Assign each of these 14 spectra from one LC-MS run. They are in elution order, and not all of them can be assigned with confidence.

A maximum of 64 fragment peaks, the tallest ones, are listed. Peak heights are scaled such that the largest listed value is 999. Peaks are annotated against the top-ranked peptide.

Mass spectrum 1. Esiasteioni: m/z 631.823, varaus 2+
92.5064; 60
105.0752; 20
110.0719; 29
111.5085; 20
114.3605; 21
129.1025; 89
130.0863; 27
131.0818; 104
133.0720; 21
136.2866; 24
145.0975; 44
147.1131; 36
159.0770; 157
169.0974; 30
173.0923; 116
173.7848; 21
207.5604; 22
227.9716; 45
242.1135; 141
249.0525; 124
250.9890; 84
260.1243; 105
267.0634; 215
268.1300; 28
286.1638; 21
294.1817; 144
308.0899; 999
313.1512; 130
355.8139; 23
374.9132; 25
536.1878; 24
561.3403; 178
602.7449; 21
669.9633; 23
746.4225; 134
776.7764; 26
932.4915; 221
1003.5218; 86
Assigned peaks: 147.11 -> y1; 294.18 -> y2; 561.34 -> y5; 746.42 -> y7; 932.49 -> y9; 1003.52 -> y10; 159.08 -> b2; 260.12 -> b3; 129.10 -> y1-H2O; 130.09 -> y1-NH3; 242.11 -> b3-H2O; 313.15 -> b4-H2O; 131.08 -> a2; 145.10 -> int(AT-CO); 169.10 -> int(PA); 173.09 -> int(AT)
Leading candidate: SATAGEGQPAVFK (confidence 99%)
Chemical formula: C55H87N15O19; Share of listed intensity explained: 48%

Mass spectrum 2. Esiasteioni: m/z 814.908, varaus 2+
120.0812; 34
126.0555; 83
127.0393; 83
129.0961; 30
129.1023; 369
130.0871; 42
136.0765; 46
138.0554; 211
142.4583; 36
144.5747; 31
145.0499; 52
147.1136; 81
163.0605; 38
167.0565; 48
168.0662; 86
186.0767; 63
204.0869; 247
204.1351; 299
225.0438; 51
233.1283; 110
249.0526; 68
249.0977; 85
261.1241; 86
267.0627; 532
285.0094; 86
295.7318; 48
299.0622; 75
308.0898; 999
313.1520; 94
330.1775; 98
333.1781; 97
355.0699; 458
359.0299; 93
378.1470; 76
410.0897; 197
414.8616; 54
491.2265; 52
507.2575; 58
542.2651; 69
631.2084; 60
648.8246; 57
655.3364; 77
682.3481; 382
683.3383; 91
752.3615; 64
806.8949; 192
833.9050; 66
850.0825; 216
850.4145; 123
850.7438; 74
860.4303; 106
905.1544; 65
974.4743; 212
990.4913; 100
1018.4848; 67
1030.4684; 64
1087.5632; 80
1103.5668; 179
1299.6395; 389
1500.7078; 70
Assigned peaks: 147.11 -> y1; 204.14 -> y2; 333.18 -> y3; 860.43 -> y7; 974.47 -> y8; 1087.56 -> y9; 1299.64 -> y11; 1500.71 -> y13; 330.18 -> b3; 542.27 -> b5; 648.82 -> b11^2+; 129.10 -> y1-H2O; 130.09 -> y1-NH3; 313.15 -> b3-NH3; 752.36 -> b7-NH3
Leading candidate: KSNPDINWNNLEGK (confidence 99%)
Chemical formula: C70H109N21O24; Share of listed intensity explained: 26%

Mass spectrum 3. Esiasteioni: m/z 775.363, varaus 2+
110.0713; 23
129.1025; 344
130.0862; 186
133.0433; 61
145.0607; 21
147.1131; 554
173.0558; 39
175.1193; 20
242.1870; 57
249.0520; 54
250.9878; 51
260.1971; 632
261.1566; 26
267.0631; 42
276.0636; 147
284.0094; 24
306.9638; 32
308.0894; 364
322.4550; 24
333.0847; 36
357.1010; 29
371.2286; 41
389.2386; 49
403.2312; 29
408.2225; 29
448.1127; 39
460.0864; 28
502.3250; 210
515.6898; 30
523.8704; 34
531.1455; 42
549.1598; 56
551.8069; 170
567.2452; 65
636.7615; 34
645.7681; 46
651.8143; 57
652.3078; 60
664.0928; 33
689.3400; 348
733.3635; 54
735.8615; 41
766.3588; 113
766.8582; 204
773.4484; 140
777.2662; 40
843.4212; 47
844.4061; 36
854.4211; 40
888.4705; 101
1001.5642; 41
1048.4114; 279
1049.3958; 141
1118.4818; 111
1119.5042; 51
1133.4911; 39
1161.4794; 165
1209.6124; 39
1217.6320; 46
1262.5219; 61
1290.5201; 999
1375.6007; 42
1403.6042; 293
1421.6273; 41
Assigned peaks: 147.11 -> y1; 260.20 -> y2; 389.24 -> y3; 502.33 -> y4; 773.45 -> y6; 888.47 -> y7; 1001.56 -> y8; 551.81 -> y9^2+; 1217.63 -> y10; 689.34 -> y11^2+; 173.06 -> b2; 333.08 -> b3; 448.11 -> b4; 549.16 -> b5; 777.27 -> b7; 1048.41 -> b9; 1161.48 -> b10; 1290.52 -> b11; 645.77 -> b11^2+; 1403.60 -> b12; 129.10 -> y1-H2O; 130.09 -> y1-NH3; 242.19 -> y2-H2O; 371.23 -> y3-H2O; 531.15 -> b5-H2O; 515.69 -> b9-H2O^2+; 636.76 -> b11-H2O^2+; 145.06 -> a2; 1133.49 -> a10; 1262.52 -> a11; 766.36 -> parent-H2O^2+; 766.86 -> parent-NH3^2+; 276.06 -> int(DC(cam)); 133.04 -> Imm-C(cam)
Leading candidate: GDC(cam)DTLDRDLELK (confidence 99%)
Chemical formula: C62H104N18O26S; Share of listed intensity explained: 77%

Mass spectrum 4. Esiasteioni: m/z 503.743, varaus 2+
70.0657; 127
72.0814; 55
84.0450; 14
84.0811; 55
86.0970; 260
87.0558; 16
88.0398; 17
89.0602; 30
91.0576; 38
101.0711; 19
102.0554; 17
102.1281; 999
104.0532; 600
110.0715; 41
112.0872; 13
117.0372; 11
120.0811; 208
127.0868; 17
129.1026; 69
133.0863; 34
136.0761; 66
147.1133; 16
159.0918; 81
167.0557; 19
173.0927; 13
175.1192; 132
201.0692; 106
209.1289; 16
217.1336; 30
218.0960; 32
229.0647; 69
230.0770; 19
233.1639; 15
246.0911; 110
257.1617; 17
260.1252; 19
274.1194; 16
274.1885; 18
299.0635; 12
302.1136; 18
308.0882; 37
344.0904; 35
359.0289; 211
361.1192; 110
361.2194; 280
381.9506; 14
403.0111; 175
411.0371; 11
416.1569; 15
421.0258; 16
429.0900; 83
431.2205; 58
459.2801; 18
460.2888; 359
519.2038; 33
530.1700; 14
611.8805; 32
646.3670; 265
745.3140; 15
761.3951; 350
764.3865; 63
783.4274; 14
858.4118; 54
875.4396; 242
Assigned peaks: 175.12 -> y1; 274.19 -> y2; 361.22 -> y3; 460.29 -> y4; 646.37 -> y5; 761.40 -> y6; 875.44 -> y7; 246.09 -> b2; 361.12 -> b3; 257.16 -> y2-NH3; 858.41 -> y7-NH3; 229.06 -> b2-NH3; 344.09 -> b3-NH3; 530.17 -> b4-NH3; 218.10 -> a2; 230.08 -> int(ND); 274.12 -> int(DW-CO); 302.11 -> int(DW); 416.16 -> int(NDW); 72.08 -> Imm-V; 87.06 -> Imm-N; 88.04 -> Imm-D; 104.05 -> Imm-M; 112.09 -> Imm-R-NH3; 159.09 -> Imm-W
Leading candidate: MNDWVSVR (confidence 99%)
Chemical formula: C43H67N13O13S; Share of listed intensity explained: 49%

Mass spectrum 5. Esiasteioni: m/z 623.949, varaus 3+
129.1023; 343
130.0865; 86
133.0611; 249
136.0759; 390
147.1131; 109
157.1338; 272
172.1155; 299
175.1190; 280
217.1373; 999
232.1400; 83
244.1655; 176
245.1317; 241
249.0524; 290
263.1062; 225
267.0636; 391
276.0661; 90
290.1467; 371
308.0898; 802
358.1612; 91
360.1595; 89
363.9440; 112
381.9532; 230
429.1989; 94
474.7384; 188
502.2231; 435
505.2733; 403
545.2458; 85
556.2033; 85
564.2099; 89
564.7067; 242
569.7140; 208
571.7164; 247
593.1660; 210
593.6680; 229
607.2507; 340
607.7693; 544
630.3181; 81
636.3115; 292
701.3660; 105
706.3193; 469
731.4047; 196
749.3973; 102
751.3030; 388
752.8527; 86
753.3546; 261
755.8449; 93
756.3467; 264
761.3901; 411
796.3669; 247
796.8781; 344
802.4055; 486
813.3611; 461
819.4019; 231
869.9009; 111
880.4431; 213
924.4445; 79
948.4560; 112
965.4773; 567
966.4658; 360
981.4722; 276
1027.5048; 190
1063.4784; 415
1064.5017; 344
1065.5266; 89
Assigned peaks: 175.12 -> y1; 290.15 -> y2; 502.22 -> y4; 630.32 -> y5; 701.37 -> y6; 802.41 -> y7; 965.48 -> y8; 755.84 -> y13^2+; 813.36 -> y14^2+; 869.90 -> y15^2+; 245.13 -> b2; 360.16 -> b3; 217.14 -> a2; 429.20 -> int(LDAE); 136.08 -> Imm-Y
Leading candidate: MLDAEDMVYTAKPDDR (confidence 99%)
Chemical formula: C78H124N20O29S2; Share of listed intensity explained: 28%
Likely co-fragmented peptide: DC(cam)SPNEHFMIMGATTR [z=3] - 276.07 -> b2; 505.27 -> y5; 636.31 -> y6; 749.40 -> y7; 880.44 -> y8; 1027.50 -> y9

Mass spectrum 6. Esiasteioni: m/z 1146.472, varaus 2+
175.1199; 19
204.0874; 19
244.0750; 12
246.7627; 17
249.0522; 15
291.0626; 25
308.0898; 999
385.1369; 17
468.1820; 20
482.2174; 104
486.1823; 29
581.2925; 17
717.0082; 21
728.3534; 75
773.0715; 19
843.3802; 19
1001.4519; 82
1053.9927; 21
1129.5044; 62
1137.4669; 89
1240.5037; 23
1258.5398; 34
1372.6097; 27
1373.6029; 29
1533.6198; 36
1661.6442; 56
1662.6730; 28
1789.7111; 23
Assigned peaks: 175.12 -> y1; 482.22 -> y3; 581.29 -> y4; 728.35 -> y5; 843.38 -> y6; 1001.45 -> y8; 1129.50 -> y9; 1258.54 -> y10; 1372.61 -> y11; 1661.64 -> y13; 1789.71 -> y14; 385.14 -> b4-NH3; 486.18 -> b5-NH3; 1137.47 -> parent-H2O^2+; 1373.60 -> y11 iso1
Leading candidate: QTDGTQEC(cam)NEQGTDFVC(cam)FR (confidence 99%)
Chemical formula: C92H138N28O37S2; Share of listed intensity explained: 35%

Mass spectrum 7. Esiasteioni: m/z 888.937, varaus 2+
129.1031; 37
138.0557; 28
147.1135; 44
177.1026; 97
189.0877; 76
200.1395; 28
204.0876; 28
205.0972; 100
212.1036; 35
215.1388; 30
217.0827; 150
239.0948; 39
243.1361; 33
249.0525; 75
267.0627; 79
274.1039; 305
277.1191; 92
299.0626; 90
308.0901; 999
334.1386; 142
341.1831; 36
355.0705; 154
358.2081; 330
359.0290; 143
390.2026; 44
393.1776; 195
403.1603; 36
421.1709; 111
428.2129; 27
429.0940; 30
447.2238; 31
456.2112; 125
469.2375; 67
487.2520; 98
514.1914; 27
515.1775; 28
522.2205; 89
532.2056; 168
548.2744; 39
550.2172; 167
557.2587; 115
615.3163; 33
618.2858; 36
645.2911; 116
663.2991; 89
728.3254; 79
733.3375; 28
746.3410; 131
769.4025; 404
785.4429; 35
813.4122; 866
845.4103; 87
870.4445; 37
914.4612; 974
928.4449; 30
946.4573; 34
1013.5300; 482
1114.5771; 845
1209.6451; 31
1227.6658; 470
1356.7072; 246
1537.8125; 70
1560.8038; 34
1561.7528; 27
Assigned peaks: 147.11 -> y1; 358.21 -> y3; 487.25 -> y4; 615.32 -> y5; 813.41 -> y7; 914.46 -> y8; 1013.53 -> y9; 1114.58 -> y10; 1227.67 -> y11; 1356.71 -> y12; 1560.80 -> y14; 217.08 -> b2; 274.10 -> b3; 421.17 -> b4; 550.22 -> b5; 663.30 -> b6; 129.10 -> y1-H2O; 341.18 -> y3-NH3; 469.24 -> y4-H2O; 1209.65 -> y11-H2O; 403.16 -> b4-H2O; 532.21 -> b5-H2O; 645.29 -> b6-H2O; 746.34 -> b7-H2O; 946.46 -> b9-H2O; 189.09 -> a2; 393.18 -> a4; 522.22 -> a5; 177.10 -> int(GF-CO); 205.10 -> int(GF); 212.10 -> int(PN); 215.14 -> int(LT); 243.14 -> int(EL); 277.12 -> int(FE); 334.14 -> int(EGF); 390.20 -> int(FEL); 428.21 -> int(TPTQ); 447.22 -> int(GFEL); 456.21 -> int(PTQE)
Leading candidate: SEGFELTVTPTQEPNK (confidence 99%)
Chemical formula: C77H121N19O29; Share of listed intensity explained: 72%

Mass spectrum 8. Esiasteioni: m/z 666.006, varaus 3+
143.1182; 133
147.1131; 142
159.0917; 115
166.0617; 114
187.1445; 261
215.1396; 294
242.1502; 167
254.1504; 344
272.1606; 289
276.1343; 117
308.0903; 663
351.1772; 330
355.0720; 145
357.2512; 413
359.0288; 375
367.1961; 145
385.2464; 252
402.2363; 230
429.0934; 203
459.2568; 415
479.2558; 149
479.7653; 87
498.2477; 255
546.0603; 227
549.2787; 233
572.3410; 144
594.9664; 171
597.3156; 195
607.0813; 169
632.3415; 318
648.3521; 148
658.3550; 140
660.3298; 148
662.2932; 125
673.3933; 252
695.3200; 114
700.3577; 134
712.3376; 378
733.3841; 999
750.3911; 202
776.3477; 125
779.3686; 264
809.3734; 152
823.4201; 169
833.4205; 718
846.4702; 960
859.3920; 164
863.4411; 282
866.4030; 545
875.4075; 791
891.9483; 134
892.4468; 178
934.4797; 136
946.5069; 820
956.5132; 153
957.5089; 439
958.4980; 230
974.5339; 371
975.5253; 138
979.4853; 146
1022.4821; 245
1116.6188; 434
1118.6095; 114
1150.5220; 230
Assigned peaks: 147.11 -> y1; 632.34 -> y5; 733.38 -> y6; 367.20 -> y6^2+; 846.47 -> y7; 974.53 -> y8; 700.36 -> y11^2+; 823.42 -> y13^2+; 549.28 -> y13^3+; 891.95 -> y14^2+; 594.97 -> y14^3+; 351.18 -> b3; 498.25 -> b4; 597.32 -> b5; 712.34 -> b6; 875.41 -> b7; 1022.48 -> b8; 1150.52 -> b9; 956.51 -> y8-H2O; 957.51 -> y8-NH3; 479.26 -> y8-NH3^2+; 695.32 -> b6-NH3; 660.33 -> parent-NH3^3+; 892.45 -> y14^2+ iso1
Leading candidate: VNHFVDYFQLTNNKEK (confidence 99%)
Chemical formula: C91H134N24O27; Share of listed intensity explained: 42%

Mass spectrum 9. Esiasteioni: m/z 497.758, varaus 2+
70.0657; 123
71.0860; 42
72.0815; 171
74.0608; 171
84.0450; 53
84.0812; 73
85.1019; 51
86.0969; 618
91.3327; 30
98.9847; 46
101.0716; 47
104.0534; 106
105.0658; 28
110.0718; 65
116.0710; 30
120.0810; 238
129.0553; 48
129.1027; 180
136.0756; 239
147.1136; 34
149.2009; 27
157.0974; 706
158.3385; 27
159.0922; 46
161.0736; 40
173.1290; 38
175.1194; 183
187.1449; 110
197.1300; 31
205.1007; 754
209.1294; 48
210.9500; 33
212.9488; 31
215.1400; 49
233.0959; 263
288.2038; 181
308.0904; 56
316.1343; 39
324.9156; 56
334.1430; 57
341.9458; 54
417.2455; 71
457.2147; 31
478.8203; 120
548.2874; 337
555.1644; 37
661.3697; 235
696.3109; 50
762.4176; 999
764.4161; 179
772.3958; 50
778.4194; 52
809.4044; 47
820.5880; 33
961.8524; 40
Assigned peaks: 175.12 -> y1; 288.20 -> y2; 417.25 -> y3; 548.29 -> y4; 661.37 -> y5; 762.42 -> y6; 233.10 -> b2; 334.14 -> b3; 316.13 -> b3-H2O; 74.06 -> a1; 205.10 -> a2; 187.14 -> int(TL-CO); 197.13 -> int(TL-H2O); 215.14 -> int(TL); 84.05 -> Imm-E-H2O; 86.10 -> Imm-L/I; 104.05 -> Imm-M
Leading candidate: TMTLMEIR (confidence 99%)
Chemical formula: C41H75N11O13S2; Share of listed intensity explained: 57%

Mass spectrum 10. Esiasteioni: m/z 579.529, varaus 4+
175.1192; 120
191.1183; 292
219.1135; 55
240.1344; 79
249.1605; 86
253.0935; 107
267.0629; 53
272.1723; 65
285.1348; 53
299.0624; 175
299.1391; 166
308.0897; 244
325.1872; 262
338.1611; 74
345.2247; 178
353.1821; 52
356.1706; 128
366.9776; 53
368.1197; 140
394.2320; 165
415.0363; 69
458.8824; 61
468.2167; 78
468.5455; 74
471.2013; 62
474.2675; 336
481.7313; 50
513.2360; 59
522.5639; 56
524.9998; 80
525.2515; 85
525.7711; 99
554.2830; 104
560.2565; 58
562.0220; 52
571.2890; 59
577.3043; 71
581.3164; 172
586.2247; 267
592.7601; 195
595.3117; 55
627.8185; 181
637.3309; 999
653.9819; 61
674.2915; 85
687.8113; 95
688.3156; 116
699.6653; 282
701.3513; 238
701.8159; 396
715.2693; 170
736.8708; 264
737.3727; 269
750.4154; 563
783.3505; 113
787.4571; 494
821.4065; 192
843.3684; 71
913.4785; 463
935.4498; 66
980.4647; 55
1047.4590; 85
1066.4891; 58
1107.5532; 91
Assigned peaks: 175.12 -> y1; 345.22 -> y3; 474.27 -> y4; 637.33 -> y5; 750.42 -> y6; 913.48 -> y7; 525.77 -> y8^2+; 1107.55 -> y9; 554.28 -> y9^2+; 627.82 -> y10^2+; 701.35 -> y11^2+; 736.87 -> y12^2+; 577.30 -> y14^3+; 980.46 -> y16^2+; 653.98 -> y16^3+; 699.67 -> y17^3+; 525.00 -> y17^4+; 219.11 -> b2; 356.17 -> b3; 471.20 -> b4; 586.22 -> b5; 715.27 -> b6; 843.37 -> b7; 701.82 -> b12^2+; 468.22 -> b12^3+; 783.35 -> b13^2+; 522.56 -> b13^3+; 560.26 -> b14^3+; 338.16 -> b3-H2O; 191.12 -> a2; 253.09 -> int(HD); 285.13 -> int(FH); 368.12 -> int(HDD); 525.25 -> y17^4+ iso1; 737.37 -> y12^2+ iso1
Leading candidate: AFHDDEKAFFGHYLYEVAR (confidence 99%)
Chemical formula: C109H147N27O30; Share of listed intensity explained: 66%

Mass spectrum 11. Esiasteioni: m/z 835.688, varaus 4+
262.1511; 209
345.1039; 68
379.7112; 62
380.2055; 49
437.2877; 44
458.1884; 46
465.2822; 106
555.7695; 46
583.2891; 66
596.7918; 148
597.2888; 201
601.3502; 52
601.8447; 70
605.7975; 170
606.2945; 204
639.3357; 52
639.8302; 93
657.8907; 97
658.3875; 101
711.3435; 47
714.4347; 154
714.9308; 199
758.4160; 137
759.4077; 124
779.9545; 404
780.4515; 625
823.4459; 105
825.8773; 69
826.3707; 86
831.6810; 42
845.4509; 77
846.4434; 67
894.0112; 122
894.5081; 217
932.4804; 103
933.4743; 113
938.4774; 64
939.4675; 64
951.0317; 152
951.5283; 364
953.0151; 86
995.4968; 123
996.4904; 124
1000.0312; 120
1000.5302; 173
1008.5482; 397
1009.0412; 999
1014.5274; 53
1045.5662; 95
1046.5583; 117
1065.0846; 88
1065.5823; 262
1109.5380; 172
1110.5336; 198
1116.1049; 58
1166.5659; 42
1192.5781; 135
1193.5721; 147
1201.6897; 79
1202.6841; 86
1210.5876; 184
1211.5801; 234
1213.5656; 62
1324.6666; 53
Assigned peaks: 938.48 -> y7; 1211.58 -> y9; 606.29 -> y9^2+; 1201.69 -> b12; 601.35 -> b12^2+; 658.39 -> b13^2+; 951.03 -> b19^2+; 1000.53 -> b20^2+; 1065.08 -> b21^2+; 1193.57 -> y9-H2O; 597.29 -> y9-H2O^2+; 711.34 -> y11-H2O^2+; 1202.68 -> b12 iso1
Leading candidate: SGKGLGATFILRNTIEGQGVEIC(cam)FELYNPR (confidence 60%)

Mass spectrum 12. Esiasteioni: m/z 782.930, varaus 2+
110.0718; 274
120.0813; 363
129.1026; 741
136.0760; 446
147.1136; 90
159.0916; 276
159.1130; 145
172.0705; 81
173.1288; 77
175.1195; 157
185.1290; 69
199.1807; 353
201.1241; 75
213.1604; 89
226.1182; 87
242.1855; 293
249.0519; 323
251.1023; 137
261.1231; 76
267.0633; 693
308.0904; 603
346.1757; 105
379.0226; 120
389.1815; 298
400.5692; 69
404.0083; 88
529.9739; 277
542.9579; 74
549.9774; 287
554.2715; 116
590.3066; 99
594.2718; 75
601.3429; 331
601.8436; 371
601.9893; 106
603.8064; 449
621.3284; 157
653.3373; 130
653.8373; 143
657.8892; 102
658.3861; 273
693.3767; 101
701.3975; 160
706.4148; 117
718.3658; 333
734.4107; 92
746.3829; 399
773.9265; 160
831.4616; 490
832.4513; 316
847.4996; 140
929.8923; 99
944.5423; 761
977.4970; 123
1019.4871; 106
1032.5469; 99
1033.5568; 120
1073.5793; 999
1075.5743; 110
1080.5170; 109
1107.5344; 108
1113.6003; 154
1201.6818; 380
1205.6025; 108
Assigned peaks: 175.12 -> y1; 590.31 -> y5; 718.37 -> y6; 831.46 -> y7; 944.54 -> y8; 1073.58 -> y9; 1201.68 -> y10; 601.34 -> y10^2+; 657.89 -> y11^2+; 701.40 -> y12^2+; 251.10 -> b2; 621.33 -> b5; 734.41 -> b6; 847.50 -> b7; 346.18 -> b3-H2O; 706.41 -> a6; 773.93 -> parent-H2O^2+; 136.08 -> Imm-Y; 601.84 -> y10^2+ iso1
Leading candidate: YSLKEILQNMGIR (confidence 99%)
Chemical formula: C69H117N19O20S; Share of listed intensity explained: 38%

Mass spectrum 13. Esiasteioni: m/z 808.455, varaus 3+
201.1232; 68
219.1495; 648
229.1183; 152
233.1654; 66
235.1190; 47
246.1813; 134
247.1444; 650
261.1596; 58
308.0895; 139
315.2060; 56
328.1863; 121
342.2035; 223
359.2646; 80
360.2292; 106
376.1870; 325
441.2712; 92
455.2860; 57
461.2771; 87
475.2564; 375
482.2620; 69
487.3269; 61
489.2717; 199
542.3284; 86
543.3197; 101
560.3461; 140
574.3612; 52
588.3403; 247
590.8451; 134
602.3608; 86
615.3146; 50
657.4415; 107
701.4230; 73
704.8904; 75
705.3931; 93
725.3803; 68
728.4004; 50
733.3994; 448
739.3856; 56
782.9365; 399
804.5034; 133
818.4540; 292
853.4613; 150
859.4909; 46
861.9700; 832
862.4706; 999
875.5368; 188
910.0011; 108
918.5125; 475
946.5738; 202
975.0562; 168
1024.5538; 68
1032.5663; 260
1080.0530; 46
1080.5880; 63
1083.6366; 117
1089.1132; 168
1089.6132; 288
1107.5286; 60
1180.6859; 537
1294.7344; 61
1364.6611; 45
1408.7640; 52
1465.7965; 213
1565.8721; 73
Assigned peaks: 246.18 -> y2; 359.26 -> y3; 487.33 -> y4; 804.50 -> y7; 875.54 -> y8; 946.57 -> y9; 1083.64 -> y10; 1180.69 -> y11; 590.85 -> y11^2+; 1294.73 -> y12; 1408.76 -> y13; 704.89 -> y13^2+; 1465.80 -> y14; 733.40 -> y14^2+; 782.94 -> y15^2+; 818.45 -> y16^2+; 861.97 -> y17^2+; 918.51 -> y18^2+; 975.06 -> y19^2+; 1032.57 -> y20^2+; 1089.11 -> y21^2+; 247.14 -> b2; 360.23 -> b3; 475.26 -> b4; 588.34 -> b5; 701.42 -> b6; 859.49 -> b8; 739.39 -> b14^2+; 853.46 -> y17-NH3^2+; 910.00 -> y18-NH3^2+; 1080.59 -> b21-H2O^2+; 219.15 -> a2; 560.35 -> a5; 201.12 -> int(LS); 229.12 -> int(LD); 233.17 -> int(FL-CO); 235.12 -> int(PH); 261.16 -> int(FL); 342.20 -> int(LDL); 376.19 -> int(FLD); 455.29 -> int(LDLL); 489.27 -> int(FLDL); 705.39 -> y13^2+ iso1; 862.47 -> y17^2+ iso1; 1089.61 -> y21^2+ iso1
Leading candidate: VFLDLLSAVGNNPHAAFGLQLVK (confidence 99%)
Chemical formula: C113H179N29O30; Share of listed intensity explained: 88%

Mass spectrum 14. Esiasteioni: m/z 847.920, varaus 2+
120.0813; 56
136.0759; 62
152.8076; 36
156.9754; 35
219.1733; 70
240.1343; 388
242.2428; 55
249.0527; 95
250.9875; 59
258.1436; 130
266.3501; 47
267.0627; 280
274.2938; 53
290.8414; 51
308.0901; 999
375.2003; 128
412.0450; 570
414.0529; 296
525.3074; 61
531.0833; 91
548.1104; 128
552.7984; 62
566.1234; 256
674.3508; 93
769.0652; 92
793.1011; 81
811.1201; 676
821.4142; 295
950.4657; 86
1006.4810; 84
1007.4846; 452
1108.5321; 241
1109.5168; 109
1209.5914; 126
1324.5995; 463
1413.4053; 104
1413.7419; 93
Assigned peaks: 375.20 -> y3; 674.35 -> y6; 821.41 -> y7; 950.47 -> y8; 1007.48 -> y9; 1108.53 -> y10; 1209.59 -> y11; 1324.60 -> y12; 258.14 -> b3; 240.13 -> b3-H2O; 120.08 -> Imm-F
Leading candidate: ASVIDTTGEFEAVAER (confidence 99%)
Chemical formula: C72H115N19O28; Share of listed intensity explained: 35%

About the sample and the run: Sample conditions: organism: Ixodes scapularis; material: saliva. Enzyme: trypsin. Acquisition instrument: Q Exactive.